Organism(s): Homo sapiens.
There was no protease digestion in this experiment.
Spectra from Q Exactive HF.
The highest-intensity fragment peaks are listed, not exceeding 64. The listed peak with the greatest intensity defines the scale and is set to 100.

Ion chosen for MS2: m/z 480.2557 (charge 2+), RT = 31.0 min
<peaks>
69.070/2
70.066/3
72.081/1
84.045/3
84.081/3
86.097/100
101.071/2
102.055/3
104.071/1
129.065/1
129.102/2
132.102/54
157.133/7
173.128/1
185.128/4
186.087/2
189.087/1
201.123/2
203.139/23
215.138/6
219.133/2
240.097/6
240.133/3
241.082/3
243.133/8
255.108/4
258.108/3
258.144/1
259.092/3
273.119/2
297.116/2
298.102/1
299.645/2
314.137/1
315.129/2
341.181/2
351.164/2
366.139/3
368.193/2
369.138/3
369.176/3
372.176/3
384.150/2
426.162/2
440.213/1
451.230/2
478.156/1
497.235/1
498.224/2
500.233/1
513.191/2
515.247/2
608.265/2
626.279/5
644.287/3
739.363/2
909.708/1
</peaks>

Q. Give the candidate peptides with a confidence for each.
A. LEEQGSIAL - confident

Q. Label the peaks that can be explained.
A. 86.097 = imm(L/I), 132.102 = y1, 203.139 = y2, 243.133 = b2, 215.138 = a2, 240.097 = internal EQ-H2O, 626.279 = b6-H2O, 255.108 = internal QGS-H2O, 185.128 = y2-H2O, 258.108 = internal EQ, 240.133 = internal GSI-H2O, 102.055 = imm(E), 241.082 = internal EE-H2O, 372.176 = b3, 84.045 = imm(E-H2O), 644.287 = b6, 259.092 = internal EE, 101.071 = imm(Q), 297.116 = internal EQG-H2O, 315.129 = internal EQG, 201.123 = internal SI, 273.119 = internal QGS, 739.363 = b7-H2O, 186.087 = internal QG, 173.128 = internal SI-CO, 258.144 = internal GSI, 500.233 = b4

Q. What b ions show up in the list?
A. b2, b3, b4 and b6.